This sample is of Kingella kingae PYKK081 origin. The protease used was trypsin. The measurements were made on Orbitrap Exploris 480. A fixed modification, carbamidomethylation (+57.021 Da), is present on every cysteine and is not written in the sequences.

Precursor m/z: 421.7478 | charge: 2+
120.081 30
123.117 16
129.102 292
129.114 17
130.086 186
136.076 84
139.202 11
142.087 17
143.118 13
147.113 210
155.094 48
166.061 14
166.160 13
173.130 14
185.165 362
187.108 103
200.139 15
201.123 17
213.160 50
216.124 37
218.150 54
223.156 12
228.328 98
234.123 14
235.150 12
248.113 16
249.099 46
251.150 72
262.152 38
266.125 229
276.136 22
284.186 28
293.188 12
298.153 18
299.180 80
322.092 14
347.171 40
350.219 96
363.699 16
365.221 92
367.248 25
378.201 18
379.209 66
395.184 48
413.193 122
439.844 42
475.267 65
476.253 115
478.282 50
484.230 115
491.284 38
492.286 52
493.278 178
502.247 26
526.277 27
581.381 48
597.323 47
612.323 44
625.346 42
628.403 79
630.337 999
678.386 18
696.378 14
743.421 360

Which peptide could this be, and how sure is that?
VLHQFAK - 99%

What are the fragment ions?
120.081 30 F immonium
123.117 16 ?
129.102 292 y1-18
129.114 17 ?
130.086 186 y1-17
136.076 84 ?
139.202 11 ?
142.087 17 ?
143.118 13 ?
147.113 210 y1
155.094 48 ?
166.061 14 ?
166.160 13 ?
173.130 14 ?
185.165 362 a2
187.108 103 ?
200.139 15 y2-18
201.123 17 y2-17
213.160 50 b2
216.124 37 ?
218.150 54 y2
223.156 12 internal-LH-28
228.328 98 ?
234.123 14 ?
235.150 12 ?
248.113 16 ?
249.099 46 ?
251.150 72 internal-LH
262.152 38 ?
266.125 229 internal-HQ
276.136 22 internal-QF
284.186 28 ?
293.188 12 ?
298.153 18 ?
299.180 80 ?
322.092 14 ?
347.171 40 internal-QFA
350.219 96 b3
363.699 16 y6-17^2+
365.221 92 y3
367.248 25 ?
378.201 18 ?
379.209 66 internal-LHQ
395.184 48 ?
413.193 122 internal-HQF
439.844 42 ?
475.267 65 y4-18
476.253 115 y4-17
478.282 50 b4
484.230 115 internal-HQFA
491.284 38 ?
492.286 52 ?
493.278 178 y4
502.247 26 ?
526.277 27 internal-LHQF
581.381 48 ?
597.323 47 ?
612.323 44 ?
625.346 42 b5
628.403 79 ?
630.337 999 y5
678.386 18 ?
696.378 14 b6
743.421 360 y6

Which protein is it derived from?
Large ribosomal subunit protein uL10 (rplJ, A0AAX2J386), residues 94 to 100.

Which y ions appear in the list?
y1, y2, y3, y4, y5 and y6.

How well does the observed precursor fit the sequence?
Error in ppm: 0.0 (calculated m/z 421.7478).